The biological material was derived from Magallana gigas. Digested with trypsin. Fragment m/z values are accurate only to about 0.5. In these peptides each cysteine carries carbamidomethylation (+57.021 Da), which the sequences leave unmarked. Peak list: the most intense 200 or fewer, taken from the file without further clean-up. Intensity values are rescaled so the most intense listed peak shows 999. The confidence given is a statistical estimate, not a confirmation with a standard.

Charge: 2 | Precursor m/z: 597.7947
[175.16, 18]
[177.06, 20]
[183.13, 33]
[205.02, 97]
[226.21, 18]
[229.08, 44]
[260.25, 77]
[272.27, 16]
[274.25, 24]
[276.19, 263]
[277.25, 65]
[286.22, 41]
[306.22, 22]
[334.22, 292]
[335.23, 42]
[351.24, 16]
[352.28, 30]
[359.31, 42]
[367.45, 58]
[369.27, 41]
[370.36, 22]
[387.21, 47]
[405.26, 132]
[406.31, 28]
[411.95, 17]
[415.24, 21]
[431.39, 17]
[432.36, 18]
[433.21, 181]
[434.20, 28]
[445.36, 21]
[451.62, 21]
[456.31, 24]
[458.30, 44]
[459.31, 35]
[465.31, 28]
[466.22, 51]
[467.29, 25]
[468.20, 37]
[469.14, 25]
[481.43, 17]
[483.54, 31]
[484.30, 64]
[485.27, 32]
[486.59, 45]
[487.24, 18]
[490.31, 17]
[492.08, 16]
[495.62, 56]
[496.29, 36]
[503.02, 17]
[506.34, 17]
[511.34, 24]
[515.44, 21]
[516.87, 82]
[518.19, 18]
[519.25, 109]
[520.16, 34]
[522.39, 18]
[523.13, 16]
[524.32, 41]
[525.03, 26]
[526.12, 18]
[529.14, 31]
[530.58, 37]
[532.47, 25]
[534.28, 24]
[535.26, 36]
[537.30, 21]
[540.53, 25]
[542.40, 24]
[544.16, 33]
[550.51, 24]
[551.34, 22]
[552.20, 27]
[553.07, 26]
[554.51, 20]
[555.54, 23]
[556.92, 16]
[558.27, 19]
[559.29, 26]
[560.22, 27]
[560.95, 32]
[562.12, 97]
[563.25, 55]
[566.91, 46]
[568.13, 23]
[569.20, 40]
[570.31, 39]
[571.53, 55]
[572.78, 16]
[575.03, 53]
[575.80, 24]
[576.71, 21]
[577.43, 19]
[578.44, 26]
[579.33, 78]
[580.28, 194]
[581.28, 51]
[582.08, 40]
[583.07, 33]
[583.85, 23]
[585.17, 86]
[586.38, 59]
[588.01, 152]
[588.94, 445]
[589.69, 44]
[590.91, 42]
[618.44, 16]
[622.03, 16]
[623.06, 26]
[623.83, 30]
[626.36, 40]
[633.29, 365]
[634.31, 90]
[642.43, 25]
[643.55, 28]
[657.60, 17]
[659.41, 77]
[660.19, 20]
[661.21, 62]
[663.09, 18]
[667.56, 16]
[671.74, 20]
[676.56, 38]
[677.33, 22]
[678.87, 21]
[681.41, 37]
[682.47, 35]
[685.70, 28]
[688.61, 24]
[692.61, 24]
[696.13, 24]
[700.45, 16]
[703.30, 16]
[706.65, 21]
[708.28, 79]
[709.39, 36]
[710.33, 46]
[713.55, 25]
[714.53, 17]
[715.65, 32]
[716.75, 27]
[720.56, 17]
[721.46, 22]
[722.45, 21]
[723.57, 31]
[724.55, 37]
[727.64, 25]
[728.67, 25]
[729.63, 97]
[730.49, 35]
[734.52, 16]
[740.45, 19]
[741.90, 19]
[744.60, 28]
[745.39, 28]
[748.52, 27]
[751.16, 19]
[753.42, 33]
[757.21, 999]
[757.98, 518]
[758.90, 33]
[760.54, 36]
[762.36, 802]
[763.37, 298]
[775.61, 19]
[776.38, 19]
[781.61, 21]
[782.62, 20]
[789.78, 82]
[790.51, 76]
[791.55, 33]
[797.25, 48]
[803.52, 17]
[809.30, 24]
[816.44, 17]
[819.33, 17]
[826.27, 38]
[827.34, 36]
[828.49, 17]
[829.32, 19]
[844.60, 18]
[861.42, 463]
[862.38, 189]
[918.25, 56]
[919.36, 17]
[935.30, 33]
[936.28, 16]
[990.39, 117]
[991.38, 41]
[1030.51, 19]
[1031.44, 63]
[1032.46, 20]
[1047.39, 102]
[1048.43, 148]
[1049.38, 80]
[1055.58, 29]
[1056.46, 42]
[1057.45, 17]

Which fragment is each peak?
177.06 (a2), 205.02 (b2), 260.25 (y2), 334.22 (b3), 359.31 (y3), 405.26 (a4), 433.21 (b4), 434.20 (b4 iso1), 519.25 (y4), 520.16 (y4 iso1), 544.16 (b5-H2O), 562.12 (b5), 588.94 (parent-H2O(2+)), 633.29 (y5), 634.31 (y5 iso1), 762.36 (y6), 763.37 (y6 iso1), 861.42 (y7), 862.38 (y7 iso1), 935.30 (b8), 936.28 (b8 iso1), 990.39 (y8), 991.38 (y8 iso1), 1031.44 (b9-NH3), 1032.46 (b9-NH3 iso1), 1047.39 (y9), 1048.43 (b9), 1049.38 (b9 iso1)

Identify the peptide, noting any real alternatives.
{"FGEVENCVLK": "confident"}

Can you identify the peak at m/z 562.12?
The ion b5 accounts for m/z 562.12: the first 5 residues (FGEVE), charge 1+.

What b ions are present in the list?
b2, b3, b4, b5, b8 and b9.

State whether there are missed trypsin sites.
None were missed.